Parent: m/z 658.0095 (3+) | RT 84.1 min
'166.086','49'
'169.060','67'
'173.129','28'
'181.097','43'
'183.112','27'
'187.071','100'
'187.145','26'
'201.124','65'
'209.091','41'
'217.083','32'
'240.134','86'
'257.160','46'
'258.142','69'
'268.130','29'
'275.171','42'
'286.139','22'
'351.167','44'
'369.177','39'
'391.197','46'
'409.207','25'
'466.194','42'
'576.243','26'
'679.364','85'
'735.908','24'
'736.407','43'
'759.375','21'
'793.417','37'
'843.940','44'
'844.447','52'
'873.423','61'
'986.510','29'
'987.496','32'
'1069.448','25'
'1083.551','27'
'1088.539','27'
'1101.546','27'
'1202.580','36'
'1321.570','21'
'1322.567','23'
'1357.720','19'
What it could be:
* EGVTDIGYGLRPDNPLQK [probable]
PTMs: none; Calculated monoisotopic mass: 1971.0062 Da; Precursor mass error: +0.3 ppm; Intensity explained: 46%; Bond coverage: 6 of 17; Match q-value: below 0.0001; Precursor neutral mass: 1971.007 Da; Stretches of unproven order: E1-G2, G7-L16, Q17-K18
Fragment annotation:
'166.086','49' "?"
'169.060','67' "b2-H2O"
'173.129','28' "?"
'181.097','43' "?"
'183.112','27' "?"
'187.071','100' "b2"
'187.145','26' "?"
'201.124','65' "?"
'209.091','41' "?"
'217.083','32' "?"
'240.134','86' "?"
'257.160','46' "y2-H2O"
'258.142','69' "a3"
'268.130','29' "b3-H2O"
'275.171','42' "y2"
'286.139','22' "b3"
'351.167','44' "?"
'369.177','39' "b4-H2O"
'391.197','46' "int IGYG"
'409.207','25' "?"
'466.194','42' "?"
'576.243','26' "?"
'679.364','85' "y12²⁺"
'735.908','24' "y13²⁺"
'736.407','43' "?"
'759.375','21' "?"
'793.417','37' "y14²⁺"
'843.940','44' "y15²⁺"
'844.447','52' "y15²⁺ iso1"
'873.423','61' "?"
'986.510','29' "prec²⁺"
'987.496','32' "?"
'1069.448','25' "?"
'1083.551','27' "?"
'1088.539','27' "?"
'1101.546','27' "?"
'1202.580','36' "?"
'1321.570','21' "?"
'1322.567','23' "?"
'1357.720','19' "y12"

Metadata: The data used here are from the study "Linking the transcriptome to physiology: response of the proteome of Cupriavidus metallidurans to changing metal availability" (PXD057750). organism=Cupriavidus metallidurans CH34. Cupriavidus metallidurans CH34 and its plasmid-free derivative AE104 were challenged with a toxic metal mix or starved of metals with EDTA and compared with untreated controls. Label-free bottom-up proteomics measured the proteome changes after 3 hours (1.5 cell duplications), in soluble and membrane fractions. Sample conditions: medium: Tris-buffered mineral salt medium with sodium gluconate. Peptides were generated by digestion with trypsin. The instrument was Orbitrap Exploris 480, and the fragmentation method was HCD.